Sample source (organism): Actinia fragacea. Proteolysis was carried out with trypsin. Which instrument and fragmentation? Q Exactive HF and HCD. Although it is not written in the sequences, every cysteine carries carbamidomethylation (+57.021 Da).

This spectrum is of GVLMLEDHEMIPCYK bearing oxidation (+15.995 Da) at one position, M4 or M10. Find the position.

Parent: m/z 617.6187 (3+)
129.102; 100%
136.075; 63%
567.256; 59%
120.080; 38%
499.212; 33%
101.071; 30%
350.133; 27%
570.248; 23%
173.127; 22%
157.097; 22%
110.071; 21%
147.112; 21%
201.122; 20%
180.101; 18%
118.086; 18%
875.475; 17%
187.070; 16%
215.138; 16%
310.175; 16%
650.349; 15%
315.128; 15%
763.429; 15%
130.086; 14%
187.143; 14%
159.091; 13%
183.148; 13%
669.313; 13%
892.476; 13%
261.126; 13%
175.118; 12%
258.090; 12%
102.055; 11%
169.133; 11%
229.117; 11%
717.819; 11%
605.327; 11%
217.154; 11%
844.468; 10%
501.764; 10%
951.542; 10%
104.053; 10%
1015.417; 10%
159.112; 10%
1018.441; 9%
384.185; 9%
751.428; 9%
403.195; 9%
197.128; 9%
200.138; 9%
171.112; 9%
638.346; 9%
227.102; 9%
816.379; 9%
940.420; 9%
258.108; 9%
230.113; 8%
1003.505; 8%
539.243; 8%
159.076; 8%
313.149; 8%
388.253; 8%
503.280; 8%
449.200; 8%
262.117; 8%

Answer: M4 (GVLM[+15.9949]LEDHEMIPCYK). The evidence from y(8)^2+ at 539.243, y(11)^2+ at 717.819 and y(7) at 940.420 fits M4 and not M10.

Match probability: 0.99
Peak annotations:
  102.055 E immonium
  104.053 M immonium
  110.071 H immonium
  129.102 a(2)
  130.086 y(1)-NH3
  136.075 Y immonium
  147.112 y(1)
  157.097 b(2)
  310.175 y(2)
  539.243 y(8)^2+
  567.256 y(4)
  717.819 y(11)^2+
  940.420 y(7)